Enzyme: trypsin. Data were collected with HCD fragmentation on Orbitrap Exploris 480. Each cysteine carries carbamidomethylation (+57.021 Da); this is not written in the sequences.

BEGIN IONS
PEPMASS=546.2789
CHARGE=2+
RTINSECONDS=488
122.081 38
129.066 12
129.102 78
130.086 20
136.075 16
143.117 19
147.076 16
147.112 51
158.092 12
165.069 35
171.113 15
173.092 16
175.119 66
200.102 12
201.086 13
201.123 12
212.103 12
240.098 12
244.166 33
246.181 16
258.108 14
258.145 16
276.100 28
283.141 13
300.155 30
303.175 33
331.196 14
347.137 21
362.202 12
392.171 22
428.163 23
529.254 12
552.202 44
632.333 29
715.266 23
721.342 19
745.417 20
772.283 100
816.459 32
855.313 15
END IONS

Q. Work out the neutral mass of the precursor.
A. 1090.543 Da [(m/z − 1.00728) × 2].

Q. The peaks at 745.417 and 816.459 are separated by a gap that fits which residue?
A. Spacing 71.042 -> alanine (A), residue mass 71.037.

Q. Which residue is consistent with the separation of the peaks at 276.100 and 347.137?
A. A residue mass of 71.037, that of alanine (A), matches the observed gap of 71.037.

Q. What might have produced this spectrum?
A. M[Oxidation]QALAQASQK - 99%

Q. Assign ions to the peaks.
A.
| m/z | ion |
|---|---|
| 129.102 | y1-H2O |
| 130.086 | y1-NH3 |
| 147.112 | y1 |
| 212.103 | b2-CH4SO |
| 258.145 | y2-NH3 |
| 276.100 | b2 |
| 283.141 | b3-CH4SO |
| 347.137 | b3 |
| 362.202 | y3 |
| 632.333 | y6 |
| 745.417 | y7 |
| 816.459 | y8 |

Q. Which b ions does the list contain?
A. b2 and b3.

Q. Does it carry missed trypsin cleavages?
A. No, none.

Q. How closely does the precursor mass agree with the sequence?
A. Using the theoretical m/z of 546.2793, one obtains an error of -0.8 ppm.

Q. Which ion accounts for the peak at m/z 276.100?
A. It is b2 at m/z 276.100: the first 2 residues (MQ), charge 1+.